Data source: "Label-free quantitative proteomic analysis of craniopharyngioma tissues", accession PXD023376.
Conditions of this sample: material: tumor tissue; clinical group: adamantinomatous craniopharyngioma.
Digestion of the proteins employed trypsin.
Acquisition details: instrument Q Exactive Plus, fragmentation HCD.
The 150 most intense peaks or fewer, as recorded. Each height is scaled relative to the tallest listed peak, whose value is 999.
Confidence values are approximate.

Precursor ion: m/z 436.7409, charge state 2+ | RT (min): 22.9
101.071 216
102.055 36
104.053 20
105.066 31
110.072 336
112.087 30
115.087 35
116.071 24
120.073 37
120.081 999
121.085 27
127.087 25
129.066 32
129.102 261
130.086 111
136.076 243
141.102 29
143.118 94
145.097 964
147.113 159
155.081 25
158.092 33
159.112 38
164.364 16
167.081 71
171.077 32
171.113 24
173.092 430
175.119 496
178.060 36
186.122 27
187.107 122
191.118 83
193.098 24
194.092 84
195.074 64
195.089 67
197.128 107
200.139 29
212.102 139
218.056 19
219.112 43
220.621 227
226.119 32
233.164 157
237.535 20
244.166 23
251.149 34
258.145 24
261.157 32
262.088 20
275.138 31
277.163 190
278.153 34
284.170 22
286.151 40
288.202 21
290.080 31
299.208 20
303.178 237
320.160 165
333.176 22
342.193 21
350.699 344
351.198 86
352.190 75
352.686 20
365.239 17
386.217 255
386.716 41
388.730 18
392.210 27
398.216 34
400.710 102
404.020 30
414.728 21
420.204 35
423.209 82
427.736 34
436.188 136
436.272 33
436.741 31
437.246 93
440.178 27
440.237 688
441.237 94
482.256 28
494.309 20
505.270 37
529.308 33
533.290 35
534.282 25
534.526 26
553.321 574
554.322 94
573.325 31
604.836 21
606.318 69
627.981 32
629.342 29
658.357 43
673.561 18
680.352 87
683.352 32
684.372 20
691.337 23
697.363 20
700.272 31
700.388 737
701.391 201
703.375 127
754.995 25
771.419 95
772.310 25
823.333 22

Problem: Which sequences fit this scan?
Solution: TAFLHQR
ID confidence: 99%

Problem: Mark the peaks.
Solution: 101.071 is imm. Q, 110.072 is imm. H, 112.087 is imm. R-NH3, 120.081 is imm. F, 121.085 is imm. F iso1, 145.097 is a2, 155.081 is b2-H2O, 158.092 is y1-NH3, 173.092 is b2, 175.119 is y1, 191.118 is AF-CO internal, 219.112 is AF internal, 251.149 is LH internal, 277.163 is y4²⁺, 286.151 is y2-NH3, 303.178 is y2, 320.160 is b3, 350.699 is y5²⁺, 351.198 is y5²⁺ iso1, 386.217 is y6²⁺, 386.716 is y6²⁺ iso1, 398.216 is FLH internal, 423.209 is y3-NH3, 427.736 is prec-H2O²⁺, 436.741 is prec²⁺, 440.237 is y3, 441.237 is y3 iso1, 553.321 is y4, 554.322 is y4 iso1, 680.352 is b6-H2O, 700.388 is y5, 701.391 is y5 iso1, 771.419 is y6

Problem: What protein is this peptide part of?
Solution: Alpha-N-acetylneuraminate alpha-2,8-sialyltransferase ST8SIA3 (ST8SIA3, O43173), residues 95 to 101.

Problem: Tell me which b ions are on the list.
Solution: b2 and b3.

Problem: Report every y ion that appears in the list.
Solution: y1, y2, y3, y4, y5 and y6.